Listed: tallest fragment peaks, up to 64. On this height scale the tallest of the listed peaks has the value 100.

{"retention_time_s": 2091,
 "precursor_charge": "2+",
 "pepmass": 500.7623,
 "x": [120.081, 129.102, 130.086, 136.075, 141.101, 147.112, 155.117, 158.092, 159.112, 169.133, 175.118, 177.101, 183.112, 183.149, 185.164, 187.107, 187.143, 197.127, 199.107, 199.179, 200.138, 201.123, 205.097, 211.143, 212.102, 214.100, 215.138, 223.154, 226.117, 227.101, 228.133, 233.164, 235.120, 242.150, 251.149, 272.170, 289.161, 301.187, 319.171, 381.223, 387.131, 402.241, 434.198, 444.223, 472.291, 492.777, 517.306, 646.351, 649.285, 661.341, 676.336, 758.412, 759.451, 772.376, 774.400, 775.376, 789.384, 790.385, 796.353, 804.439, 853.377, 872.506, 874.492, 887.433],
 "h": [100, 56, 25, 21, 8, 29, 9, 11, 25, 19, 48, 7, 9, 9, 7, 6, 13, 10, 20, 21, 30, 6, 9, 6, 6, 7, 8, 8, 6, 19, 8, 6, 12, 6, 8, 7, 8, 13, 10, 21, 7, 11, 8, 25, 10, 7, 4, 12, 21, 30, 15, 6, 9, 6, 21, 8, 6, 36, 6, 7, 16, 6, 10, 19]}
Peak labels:
175.118,y1
289.161,y2
402.241,y3
661.341,y5
790.385,y6
887.433,y7
444.223,y7++
211.143,b2
158.092,y1-NH3
772.376,y6-H2O
183.149,a2
387.131,internal PEC[Carbamidomethyl]
Best match: LPEC[Carbamidomethyl]VINR, probability 99%
Calculated mass: 999.5172 Da
Intensity explained: 22%
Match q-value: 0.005
Protein's organism: Mus musculus

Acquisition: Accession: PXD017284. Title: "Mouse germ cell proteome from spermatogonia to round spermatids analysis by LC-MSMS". The specimen is from Mus musculus. Sample conditions: material: male germ cells; fraction: fraction 2. Peptides were generated by digestion with trypsin. Measured on Q Exactive HF (HCD).